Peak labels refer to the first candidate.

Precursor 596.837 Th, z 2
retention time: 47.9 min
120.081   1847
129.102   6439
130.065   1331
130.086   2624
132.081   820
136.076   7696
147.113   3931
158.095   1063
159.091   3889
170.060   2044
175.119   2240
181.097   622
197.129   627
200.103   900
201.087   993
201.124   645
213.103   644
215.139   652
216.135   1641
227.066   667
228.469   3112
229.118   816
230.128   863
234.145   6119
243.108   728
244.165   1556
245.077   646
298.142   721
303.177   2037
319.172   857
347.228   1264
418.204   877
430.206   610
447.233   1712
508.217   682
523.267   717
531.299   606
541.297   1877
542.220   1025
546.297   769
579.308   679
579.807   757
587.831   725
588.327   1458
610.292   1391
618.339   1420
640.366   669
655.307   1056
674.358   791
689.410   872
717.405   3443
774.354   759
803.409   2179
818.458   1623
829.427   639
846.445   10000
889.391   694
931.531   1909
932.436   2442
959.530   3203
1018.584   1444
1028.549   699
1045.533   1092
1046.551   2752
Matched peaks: y1+ 147.113, y2+ 234.145, y3+ 347.228, b4+ 531.299, b5+ 618.339, b6+ 717.405, b7+ 846.445, b8+ 959.530, b9+ 1046.551, y1-H2O+ 129.102, y1-NH3+ 130.086, y2-H2O+ 216.135, b7-NH3+ 829.427, b9-H2O+ 1028.549, a6+ 689.410, a8+ 931.531, precursor-H2O++ 587.831, precursor-NH3++ 588.327, imm(F) 120.081
Hits:
1. RLNFSVELSK (99%)
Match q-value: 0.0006; Organism: Homo sapiens; Measured neutral mass: 1191.659 Da
Probable second peptide in the scan: WAQEDLLEEQKDGAR/3 at m/z 596.62, with y1+ 175.119, y3+ 303.177, y4+ 418.204, y5+ 546.297, y6+ 674.358, y8+ 932.436, y9+ 1045.533

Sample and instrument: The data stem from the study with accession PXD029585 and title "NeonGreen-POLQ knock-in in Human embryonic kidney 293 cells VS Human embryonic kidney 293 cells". The sample analysed here came from Homo sapiens. Conditions of this sample: strain: HEK-293T; material: nuclear extract; extract: mNeonGreen-Trap immunoprecipitation. Proteins were cut into peptides with trypsin. Acquisition: HCD on Orbitrap Exploris 480.